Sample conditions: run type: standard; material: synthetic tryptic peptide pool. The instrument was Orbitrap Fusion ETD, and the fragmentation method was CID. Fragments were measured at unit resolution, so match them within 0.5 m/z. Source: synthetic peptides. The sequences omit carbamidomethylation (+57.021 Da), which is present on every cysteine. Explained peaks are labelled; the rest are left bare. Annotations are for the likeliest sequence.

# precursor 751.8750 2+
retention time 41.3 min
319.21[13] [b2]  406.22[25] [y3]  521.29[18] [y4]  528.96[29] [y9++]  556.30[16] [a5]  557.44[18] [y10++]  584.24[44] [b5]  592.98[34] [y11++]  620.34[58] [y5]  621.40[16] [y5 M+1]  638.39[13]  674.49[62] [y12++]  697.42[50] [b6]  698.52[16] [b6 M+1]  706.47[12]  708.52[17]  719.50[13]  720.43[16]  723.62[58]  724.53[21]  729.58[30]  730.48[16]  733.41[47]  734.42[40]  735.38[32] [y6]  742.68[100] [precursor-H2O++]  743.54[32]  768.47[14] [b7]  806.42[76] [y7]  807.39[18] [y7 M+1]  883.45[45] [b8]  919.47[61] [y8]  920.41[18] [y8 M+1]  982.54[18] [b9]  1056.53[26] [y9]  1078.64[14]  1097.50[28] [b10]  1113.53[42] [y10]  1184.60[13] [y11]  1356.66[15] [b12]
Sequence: [+42.0106]-IYAGHLADVDCVK (confidence 85%); alternatively something unlisted (confidence 15%)
Modified residues: acetylation on the N-terminus
Formula: C66H103N17O21S
Calculated monoisotopic mass: 1501.7235 Da
Mass error: +7.9 ppm
Intensity explained: 73%
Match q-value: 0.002
Observed mass: 1501.735 Da